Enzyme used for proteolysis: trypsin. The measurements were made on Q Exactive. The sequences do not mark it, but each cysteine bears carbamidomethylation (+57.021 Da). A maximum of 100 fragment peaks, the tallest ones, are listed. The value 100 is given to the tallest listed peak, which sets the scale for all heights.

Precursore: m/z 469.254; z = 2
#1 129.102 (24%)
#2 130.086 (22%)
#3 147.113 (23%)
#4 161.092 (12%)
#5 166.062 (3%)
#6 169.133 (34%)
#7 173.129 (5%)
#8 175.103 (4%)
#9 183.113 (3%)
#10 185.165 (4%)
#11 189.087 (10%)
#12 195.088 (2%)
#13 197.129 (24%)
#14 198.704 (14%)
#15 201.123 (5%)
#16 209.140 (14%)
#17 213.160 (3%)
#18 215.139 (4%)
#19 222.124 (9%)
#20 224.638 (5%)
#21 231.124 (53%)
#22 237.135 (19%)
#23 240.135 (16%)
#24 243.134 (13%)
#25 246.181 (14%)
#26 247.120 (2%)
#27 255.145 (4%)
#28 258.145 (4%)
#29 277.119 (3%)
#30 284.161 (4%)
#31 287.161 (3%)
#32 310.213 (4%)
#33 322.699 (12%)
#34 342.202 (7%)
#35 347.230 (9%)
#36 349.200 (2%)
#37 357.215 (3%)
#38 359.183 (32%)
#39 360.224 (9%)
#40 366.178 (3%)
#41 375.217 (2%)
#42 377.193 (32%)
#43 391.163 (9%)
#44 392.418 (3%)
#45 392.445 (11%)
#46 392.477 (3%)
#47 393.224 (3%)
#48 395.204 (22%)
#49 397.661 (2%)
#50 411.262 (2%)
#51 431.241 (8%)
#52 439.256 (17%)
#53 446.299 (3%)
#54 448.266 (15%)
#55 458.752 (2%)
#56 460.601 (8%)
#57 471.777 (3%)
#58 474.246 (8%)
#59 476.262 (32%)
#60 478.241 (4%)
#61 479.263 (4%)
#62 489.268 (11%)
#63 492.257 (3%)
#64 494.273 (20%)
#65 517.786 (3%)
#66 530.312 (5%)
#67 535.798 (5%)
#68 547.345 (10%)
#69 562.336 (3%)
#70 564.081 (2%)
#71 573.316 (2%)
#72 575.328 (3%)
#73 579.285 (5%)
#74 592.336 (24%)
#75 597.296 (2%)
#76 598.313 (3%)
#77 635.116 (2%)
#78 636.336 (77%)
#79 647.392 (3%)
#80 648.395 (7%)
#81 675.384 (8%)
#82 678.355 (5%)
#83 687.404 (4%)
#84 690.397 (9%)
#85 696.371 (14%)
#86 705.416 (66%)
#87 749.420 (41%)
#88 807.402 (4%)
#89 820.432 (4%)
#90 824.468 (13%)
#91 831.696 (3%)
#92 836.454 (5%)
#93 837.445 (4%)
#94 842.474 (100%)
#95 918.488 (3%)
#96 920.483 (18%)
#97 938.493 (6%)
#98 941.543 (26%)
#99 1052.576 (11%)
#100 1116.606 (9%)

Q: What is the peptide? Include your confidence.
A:
1. TSIFENVK [confident]

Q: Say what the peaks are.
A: y1-H2O 129.102 | y1-NH3 130.086 | y1 147.113 | a2 161.092 | b2 189.087 | y2 246.181 | b3-H2O 284.161 | y3 360.224 | y6++ 375.217 | y4 489.268 | y5 636.336 | y6 749.420 | y7 836.454
Likely also present: EKHVPVIEVHGTTVTVK/4 at m/z 469.02, with b2 258.145 | y3 347.230 | b3 395.204 | y4 446.299 | b4 494.273 | y5 547.345 | y6 648.395 | b6 690.397 | y7 705.416 | y8 842.474 | y9 941.543